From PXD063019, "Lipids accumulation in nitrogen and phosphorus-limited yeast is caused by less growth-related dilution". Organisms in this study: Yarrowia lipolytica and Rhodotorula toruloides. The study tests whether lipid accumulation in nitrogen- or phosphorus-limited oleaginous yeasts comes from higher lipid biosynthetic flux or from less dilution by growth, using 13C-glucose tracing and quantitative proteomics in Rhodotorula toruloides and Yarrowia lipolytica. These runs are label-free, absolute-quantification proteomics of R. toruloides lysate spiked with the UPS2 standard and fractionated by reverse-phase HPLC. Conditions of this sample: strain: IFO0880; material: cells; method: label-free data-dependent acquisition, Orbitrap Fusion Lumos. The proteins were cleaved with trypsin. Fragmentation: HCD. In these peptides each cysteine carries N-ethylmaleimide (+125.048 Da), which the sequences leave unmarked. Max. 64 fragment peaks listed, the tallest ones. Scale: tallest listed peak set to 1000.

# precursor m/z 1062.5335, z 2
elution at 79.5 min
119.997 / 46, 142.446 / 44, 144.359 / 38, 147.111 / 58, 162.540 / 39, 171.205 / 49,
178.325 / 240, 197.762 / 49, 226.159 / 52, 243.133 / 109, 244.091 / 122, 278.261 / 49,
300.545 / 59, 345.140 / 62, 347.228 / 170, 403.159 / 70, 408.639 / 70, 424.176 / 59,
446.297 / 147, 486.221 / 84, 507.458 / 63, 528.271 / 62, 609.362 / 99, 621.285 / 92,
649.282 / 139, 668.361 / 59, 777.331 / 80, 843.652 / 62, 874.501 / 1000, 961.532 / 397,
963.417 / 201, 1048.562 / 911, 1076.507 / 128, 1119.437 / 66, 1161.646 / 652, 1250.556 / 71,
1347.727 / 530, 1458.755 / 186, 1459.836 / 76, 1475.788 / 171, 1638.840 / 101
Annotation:
874.501 → y8
1048.562 → y10
1161.646 → y11
1347.727 → y12
961.532 → y9
963.417 → b7
1458.755 → y13-NH3
1475.788 → y13
347.228 → y3
446.297 → y4
649.282 → b5
1076.507 → b8
244.091 → int(DQ)
243.133 → b2
1638.840 → y14
609.362 → y5
621.285 → a5
486.221 → b4
777.331 → b6
1250.556 → b10
147.111 → y1
Interpretation: LEDQYQWLSSPPAYVSLK (prob. 99%)
PTMs: none
Molecular formula: C99H146N22O30
Backbone bonds with an ion: 12 of 17
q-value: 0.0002